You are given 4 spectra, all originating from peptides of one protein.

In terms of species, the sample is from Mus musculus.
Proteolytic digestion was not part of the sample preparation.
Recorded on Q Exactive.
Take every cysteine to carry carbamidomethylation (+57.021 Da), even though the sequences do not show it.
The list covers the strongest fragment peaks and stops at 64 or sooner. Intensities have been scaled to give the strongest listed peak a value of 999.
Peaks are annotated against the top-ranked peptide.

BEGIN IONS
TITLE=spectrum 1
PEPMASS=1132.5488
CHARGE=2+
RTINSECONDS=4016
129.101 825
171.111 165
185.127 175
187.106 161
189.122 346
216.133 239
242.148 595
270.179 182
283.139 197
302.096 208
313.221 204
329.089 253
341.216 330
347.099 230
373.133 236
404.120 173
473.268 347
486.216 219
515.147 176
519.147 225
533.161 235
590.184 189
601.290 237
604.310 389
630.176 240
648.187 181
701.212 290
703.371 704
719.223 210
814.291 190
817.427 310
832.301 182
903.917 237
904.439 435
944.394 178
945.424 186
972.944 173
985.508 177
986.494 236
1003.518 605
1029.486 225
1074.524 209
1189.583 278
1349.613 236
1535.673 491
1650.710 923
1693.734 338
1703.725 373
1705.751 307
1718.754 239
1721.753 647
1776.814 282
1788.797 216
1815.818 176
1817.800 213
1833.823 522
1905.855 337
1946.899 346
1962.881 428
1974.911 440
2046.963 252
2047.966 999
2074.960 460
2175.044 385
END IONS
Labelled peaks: 171.111 y2-H2O, 185.127 internal AL, 187.106 internal SV, 189.122 y2, 216.133 internal SK, 242.148 internal LAG, 270.179 internal GLV, 302.096 internal ADD, 329.089 internal EGC-H2O, 341.216 y4-H2O, 347.099 internal EGC, 373.133 internal ADDA, 404.120 internal GCAD, 473.268 b4, 604.310 b5, 703.371 b6, 817.427 b7, 904.439 b8, 972.944 b19-H2O 2+, 985.508 b9-H2O, 986.494 b9-NH3, 1003.518 b9, 1029.486 b20-H2O 2+, 1189.583 b11, 1349.613 b12, 1535.673 b14, 1650.710 b15, 1693.734 a16, 1703.725 b16-H2O, 1721.753 b16, 1817.800 b17-NH3, 1905.855 b18, 1962.881 b19, 2175.044 b21
Candidate: [Acetyl]-SSKKMVNSVEGCADDALAGLVA
Confidence: 99%
Other candidates: none

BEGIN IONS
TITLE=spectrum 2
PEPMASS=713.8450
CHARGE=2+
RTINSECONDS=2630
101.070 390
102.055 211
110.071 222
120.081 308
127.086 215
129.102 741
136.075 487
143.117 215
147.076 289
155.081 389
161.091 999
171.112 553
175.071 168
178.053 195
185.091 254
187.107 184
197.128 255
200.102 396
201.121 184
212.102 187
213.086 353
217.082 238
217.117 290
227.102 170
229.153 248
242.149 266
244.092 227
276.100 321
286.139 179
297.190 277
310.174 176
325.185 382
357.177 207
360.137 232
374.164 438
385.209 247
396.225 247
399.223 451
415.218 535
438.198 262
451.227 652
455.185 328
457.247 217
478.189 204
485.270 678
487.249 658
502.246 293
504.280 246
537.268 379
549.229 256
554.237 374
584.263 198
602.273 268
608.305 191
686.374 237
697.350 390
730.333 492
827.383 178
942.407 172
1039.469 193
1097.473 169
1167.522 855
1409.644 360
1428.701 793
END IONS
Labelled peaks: 101.070 imm Q, 147.076 a2, 161.091 y2, 175.071 b2, 242.149 y3-H2O, 325.185 internal PGAV, 357.177 internal QLD, 374.164 b4, 396.225 internal PGAVA, 438.198 internal QPDP, 485.270 y6, 487.249 b5, 537.268 internal PDPGAV, 584.263 b6-H2O, 602.273 b6, 697.350 y8, 730.333 b7, 827.383 b8, 942.407 b9, 1039.469 b10, 1167.522 b12
Candidate: SSAQLDQPDPGAVAA
Confidence: 99%
Other candidates: none

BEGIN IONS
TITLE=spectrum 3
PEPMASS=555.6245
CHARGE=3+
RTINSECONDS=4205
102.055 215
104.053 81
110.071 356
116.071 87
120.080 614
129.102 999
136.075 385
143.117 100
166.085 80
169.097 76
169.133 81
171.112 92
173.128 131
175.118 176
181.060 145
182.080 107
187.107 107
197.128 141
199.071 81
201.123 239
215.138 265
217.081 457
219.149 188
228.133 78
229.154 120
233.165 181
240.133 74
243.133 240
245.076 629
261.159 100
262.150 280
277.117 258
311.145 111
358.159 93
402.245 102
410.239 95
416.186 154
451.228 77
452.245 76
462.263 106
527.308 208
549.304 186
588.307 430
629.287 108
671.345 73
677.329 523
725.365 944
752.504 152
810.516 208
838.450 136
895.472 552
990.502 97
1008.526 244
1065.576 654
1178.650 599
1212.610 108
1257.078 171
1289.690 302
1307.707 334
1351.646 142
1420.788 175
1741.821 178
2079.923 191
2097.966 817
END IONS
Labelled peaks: 102.055 imm E, 110.071 imm H, 175.118 y1, 217.081 a2, 228.133 internal GLG, 245.076 b2, 358.159 b3, 402.245 y4, 588.307 y6, 725.365 y7, 838.450 y8, 895.472 y9, 1065.576 y11, 1178.650 y12, 1289.690 y13-H2O, 1307.707 y13, 1420.788 y14
Candidate: DEIELGLGIHGEAGVR
Confidence: 99%
Other candidates: none

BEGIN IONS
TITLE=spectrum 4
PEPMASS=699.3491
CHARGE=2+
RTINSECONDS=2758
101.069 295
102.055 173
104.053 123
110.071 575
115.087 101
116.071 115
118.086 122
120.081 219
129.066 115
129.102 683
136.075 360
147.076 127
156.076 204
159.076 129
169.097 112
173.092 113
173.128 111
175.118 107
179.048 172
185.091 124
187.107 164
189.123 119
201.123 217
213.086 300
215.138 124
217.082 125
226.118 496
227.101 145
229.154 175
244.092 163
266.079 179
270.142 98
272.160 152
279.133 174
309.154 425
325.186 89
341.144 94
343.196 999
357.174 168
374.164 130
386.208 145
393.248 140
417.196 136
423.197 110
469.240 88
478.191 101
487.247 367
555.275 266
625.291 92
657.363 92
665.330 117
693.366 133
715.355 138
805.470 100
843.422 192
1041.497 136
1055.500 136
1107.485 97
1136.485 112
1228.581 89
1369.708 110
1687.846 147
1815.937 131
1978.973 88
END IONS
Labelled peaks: 118.086 y1, 173.128 a2, 189.123 y2, 201.123 b2, 226.118 internal PGA, 270.142 b3-H2O, 325.186 y4-H2O, 341.144 internal DQP, 343.196 y4, 357.174 internal QLD, 374.164 internal SSAQ, 469.240 b5-H2O, 487.247 b5, 555.275 y6, 665.330 y7-H2O, 715.355 b7, 843.422 b8, 1055.500 b10
Candidate: ISSAQLDQPDPGAV
Confidence: 99%
Other candidates: none

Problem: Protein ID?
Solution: Triokinase/FMN cyclase (Tkfc, Q8VC30).

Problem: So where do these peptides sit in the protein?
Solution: SSKKMVNSVEGCADDALAGLVA (2-23), DEIELGLGIHGEAGVR (212-227), ISSAQLDQPDPGAV (547-560), SSAQLDQPDPGAVAA (548-562).

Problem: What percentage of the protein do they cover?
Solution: 9% of the sequence (54 out of 578 residues).